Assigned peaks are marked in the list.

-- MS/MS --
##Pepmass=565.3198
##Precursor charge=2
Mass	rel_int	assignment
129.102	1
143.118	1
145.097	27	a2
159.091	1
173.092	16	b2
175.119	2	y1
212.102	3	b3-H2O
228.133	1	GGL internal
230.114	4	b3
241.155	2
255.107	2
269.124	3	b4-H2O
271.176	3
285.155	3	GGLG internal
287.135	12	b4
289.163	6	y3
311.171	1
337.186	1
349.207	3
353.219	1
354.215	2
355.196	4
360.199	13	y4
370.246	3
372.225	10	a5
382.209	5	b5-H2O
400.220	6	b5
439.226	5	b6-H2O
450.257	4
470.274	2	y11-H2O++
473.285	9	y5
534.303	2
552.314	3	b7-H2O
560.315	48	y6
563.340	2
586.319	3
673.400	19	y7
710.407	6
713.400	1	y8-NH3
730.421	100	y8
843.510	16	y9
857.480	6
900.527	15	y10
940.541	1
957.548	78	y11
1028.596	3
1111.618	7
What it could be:
1. TAGGLGLSIAGGR 0.99
Modifications: none; Elemental formula: C47H84N16O16; Theoretical neutral mass: 1128.6251 Da; Error: -0.1 ppm; Share of listed intensity explained: 87%; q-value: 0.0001; Order not fixed by the main ion series: T1-A2

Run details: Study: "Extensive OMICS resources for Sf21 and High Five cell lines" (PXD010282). The study's record names Spodoptera frugiperda and Trichoplusia ni. Sample details: strain: High Five; material: cells; extract: tryptic peptides, high pH reversed-phase prefractionated; method: MaxQuant Andromeda peak list, HCD FTMS. Proteins were subjected to digestion with trypsin. The peak lists were processed by MaxQuant, which moves fragments of known charge to their 1+ m/z.